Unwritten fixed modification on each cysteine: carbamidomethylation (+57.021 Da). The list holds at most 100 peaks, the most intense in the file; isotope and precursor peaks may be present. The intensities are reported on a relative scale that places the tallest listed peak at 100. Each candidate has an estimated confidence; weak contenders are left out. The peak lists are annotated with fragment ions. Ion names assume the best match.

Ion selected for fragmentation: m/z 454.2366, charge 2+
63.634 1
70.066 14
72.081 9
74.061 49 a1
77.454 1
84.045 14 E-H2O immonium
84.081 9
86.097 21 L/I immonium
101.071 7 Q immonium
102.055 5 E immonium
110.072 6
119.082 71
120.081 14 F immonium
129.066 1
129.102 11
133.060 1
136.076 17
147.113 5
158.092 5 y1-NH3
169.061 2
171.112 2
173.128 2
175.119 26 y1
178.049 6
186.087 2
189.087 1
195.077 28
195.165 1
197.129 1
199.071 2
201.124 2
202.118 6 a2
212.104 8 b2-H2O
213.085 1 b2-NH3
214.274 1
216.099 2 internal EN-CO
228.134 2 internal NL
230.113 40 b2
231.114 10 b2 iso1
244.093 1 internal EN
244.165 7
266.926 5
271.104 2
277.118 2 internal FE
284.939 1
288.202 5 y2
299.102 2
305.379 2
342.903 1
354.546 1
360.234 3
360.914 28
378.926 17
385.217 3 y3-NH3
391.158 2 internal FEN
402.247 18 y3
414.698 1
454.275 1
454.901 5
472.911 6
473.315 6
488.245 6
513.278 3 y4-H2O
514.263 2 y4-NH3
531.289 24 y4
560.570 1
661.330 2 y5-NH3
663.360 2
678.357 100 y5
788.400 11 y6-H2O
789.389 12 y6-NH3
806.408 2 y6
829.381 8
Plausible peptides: {"TQFENLR": "99%"}
PTMs: none
Elemental formula: C39H62N12O13
Cleavages seen: 6 of 6
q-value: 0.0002
Source protein: Eukaryotic translation initiation factor 3 subunit J (HCR1, A0A2J8DPJ3)
Precursor neutral mass: 906.459 Da
Stretches of unproven order: none

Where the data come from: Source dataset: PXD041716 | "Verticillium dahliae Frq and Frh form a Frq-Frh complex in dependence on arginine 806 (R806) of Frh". The analysed material came from Verticillium dahliae JR2. Conditions of this sample: strain: JR2; material: mycelium; medium: simulated xylem medium; time: 2 days; extract: GFP pull-down eluate. The protease used was trypsin. These spectra were measured on Q Exactive HF. Fragments with a clear isotope pattern were recalculated as singly charged ions.